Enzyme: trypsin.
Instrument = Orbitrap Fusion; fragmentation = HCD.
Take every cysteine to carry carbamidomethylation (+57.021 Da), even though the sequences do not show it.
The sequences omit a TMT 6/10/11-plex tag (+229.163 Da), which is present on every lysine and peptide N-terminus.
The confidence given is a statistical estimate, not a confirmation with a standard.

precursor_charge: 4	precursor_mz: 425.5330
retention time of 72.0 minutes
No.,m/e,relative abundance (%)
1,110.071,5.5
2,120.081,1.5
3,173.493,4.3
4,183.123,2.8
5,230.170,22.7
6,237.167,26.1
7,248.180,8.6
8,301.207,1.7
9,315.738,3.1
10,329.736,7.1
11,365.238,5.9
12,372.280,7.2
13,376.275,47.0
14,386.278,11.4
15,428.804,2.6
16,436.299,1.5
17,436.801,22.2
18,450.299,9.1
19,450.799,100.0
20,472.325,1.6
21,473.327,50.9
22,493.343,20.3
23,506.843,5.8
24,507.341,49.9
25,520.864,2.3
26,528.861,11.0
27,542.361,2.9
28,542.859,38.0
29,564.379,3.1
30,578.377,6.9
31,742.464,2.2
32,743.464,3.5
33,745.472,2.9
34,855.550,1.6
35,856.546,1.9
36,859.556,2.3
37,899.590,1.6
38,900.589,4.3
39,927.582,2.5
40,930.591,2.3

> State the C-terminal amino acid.
K = lysine.

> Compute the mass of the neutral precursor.
M = (m/z − 1.00728) × 4 = 1698.103 Da.

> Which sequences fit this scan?
AKLELAAAPK (0.99)

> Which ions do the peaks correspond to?
450.799 b4^2+, 473.327 y2, 507.341 b5^2+, 376.275 y1, 542.859 b6^2+, 237.167 y2^2+, 230.170 tag ion, 386.278 b3^2+, 329.736 b2^2+, 578.377 b7^2+, 900.589 b4, 301.207 b1

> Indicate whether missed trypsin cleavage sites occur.
Count: 1. Location: after K2.

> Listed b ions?
b1, b2, b3, b4, b5, b6 and b7.